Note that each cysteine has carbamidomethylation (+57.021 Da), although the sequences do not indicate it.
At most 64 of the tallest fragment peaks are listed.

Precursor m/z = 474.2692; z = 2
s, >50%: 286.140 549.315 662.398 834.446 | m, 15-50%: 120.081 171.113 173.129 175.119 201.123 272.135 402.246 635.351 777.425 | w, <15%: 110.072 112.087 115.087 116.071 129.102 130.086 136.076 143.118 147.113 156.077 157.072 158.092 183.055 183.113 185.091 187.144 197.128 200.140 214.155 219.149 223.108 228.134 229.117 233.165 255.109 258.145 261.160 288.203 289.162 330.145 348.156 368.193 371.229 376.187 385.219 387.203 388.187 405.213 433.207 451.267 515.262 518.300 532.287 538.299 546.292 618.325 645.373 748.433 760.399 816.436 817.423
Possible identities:
  IGDLFLNR: very high
Calculated monoisotopic mass: 946.5236 Da
Precursor mass error: +0.2 ppm
Bonds covered: 7 of 7
Neutral mass: 946.524 Da
Residues whose order the peaks leave open: none
Annotation: 175.12 (y1) | 289.16 (y2) | 402.25 (y3) | 549.32 (y4) | 662.40 (y5) | 777.43 (y6) | 834.45 (y7) | 171.11 (b2) | 286.14 (b3) | 546.29 (b5) | 158.09 (y1-NH3) | 272.14 (y2-NH3) | 385.22 (y3-NH3) | 532.29 (y4-NH3) | 645.37 (y5-NH3) | 760.40 (y6-NH3) | 816.44 (y7-H2O) | 817.42 (y7-NH3) | 143.12 (a2) | 258.15 (a3) | 518.30 (a5) | 200.14 (internal LN-CO) | 201.12 (internal DL-CO) | 228.13 (internal LN) | 229.12 (internal DL) | 233.17 (internal LF-CO) | 261.16 (internal LF) | 376.19 (internal DLF) | 433.21 (internal GDLF) | 112.09 (imm. R-NH3) | 120.08 (imm. F)

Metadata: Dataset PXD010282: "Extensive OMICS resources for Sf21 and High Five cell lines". Species listed for the study: Spodoptera frugiperda and Trichoplusia ni. Sample details: strain: Sf21; material: cells; extract: tryptic peptides, high pH reversed-phase prefractionated; method: MaxQuant Andromeda peak list, HCD FTMS. The sample was digested using trypsin. Where isotope peaks gave a fragment's charge, it was converted to its singly charged m/z.